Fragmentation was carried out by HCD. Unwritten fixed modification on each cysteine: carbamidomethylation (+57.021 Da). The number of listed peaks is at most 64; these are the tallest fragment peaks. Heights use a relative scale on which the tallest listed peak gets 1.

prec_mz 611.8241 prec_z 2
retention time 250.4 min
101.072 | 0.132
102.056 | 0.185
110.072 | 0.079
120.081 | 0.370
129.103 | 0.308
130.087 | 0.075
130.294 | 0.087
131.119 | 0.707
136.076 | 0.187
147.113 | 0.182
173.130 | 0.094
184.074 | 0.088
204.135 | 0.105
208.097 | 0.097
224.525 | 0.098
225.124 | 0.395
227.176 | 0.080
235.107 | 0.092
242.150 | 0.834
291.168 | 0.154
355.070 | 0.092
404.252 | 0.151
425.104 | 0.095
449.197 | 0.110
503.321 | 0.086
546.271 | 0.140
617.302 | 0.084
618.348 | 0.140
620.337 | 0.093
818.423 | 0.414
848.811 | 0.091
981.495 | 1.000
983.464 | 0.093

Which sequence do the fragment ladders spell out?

In neutral form, the 2+ precursor at m/z 611.8241 has a mass of 1221.634 Da.

y series | from C-terminus | start H2O + H+ (19.018):
y1 147.113: +128.095 = K
y2 204.135: +57.022 = G
y3 291.168: +87.033 = S
y4 404.252: +113.084 = L/I
y5 503.321: +99.069 = V
y6 618.348: +115.027 = D
y8 818.423: +200.075 = maybe A + E; order not shown
y9 981.495: +163.072 = Y
What remains between the final y ion and the whole peptide (MH+)? 241.15 = maybe L/I + Q; order not shown

Result: {241.15}Y{200.075}DVLSGK, incomplete where a mass is shown. L is written for L/I.

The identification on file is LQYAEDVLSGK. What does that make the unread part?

241.15 = LQ (calculated 241.143)
200.075 = AE (calculated 200.080)
Its calculated mass is 1221.624 Da, and the precursor gives 1221.634.

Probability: 99%
Annotation: 981.50: y9, 242.15: b2, 818.42: y8, 225.12: b2-NH3, 129.10: y1-H2O, 136.08: immonium Y, 102.06: immonium E, 147.11: y1, 291.17: y3, 404.25: y4, 618.35: y6, 546.27: y10-H2O²⁺, 101.07: immonium Q, 204.14: y2, 235.11: internal YA, 503.32: y5, 130.09: y1-NH3